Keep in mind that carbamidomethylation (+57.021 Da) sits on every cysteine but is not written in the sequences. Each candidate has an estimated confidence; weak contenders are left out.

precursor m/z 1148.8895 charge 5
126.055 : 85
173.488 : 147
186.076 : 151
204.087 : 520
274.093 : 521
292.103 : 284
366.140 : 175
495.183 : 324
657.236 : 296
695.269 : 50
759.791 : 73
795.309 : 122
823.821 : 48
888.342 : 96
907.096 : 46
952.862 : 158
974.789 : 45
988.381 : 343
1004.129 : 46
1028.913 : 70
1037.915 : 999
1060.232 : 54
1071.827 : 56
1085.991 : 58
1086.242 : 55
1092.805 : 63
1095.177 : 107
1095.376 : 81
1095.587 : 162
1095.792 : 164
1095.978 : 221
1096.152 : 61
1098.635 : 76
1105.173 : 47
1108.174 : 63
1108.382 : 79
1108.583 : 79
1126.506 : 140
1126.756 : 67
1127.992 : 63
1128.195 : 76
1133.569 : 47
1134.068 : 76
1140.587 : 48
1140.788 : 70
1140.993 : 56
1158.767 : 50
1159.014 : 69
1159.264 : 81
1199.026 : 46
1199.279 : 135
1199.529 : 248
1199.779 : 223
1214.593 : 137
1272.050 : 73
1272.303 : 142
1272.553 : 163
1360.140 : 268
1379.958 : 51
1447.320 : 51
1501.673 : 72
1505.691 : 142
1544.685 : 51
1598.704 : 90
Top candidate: unknown
Neutral mass: 5739.411 Da

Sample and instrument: Sample: Homo sapiens. Serum-free conditioned medium was reduced, alkylated and trypsin-digested. GAG-glycopeptides were enriched by SAX, desalted, and depolymerised with chondroitinase ABC and/or heparinase II/III. Samples were run by nanoLC C18 on an Orbitrap Fusion in positive mode with stepped-energy HCD (20–40%). The sample: strain: SH-SY5Y; material: conditioned culture medium (secretome); genotype: wild type; medium: serum-free RPMI. Digestion: trypsin. Instrument used: Orbitrap Fusion. Fragmentation used: HCD.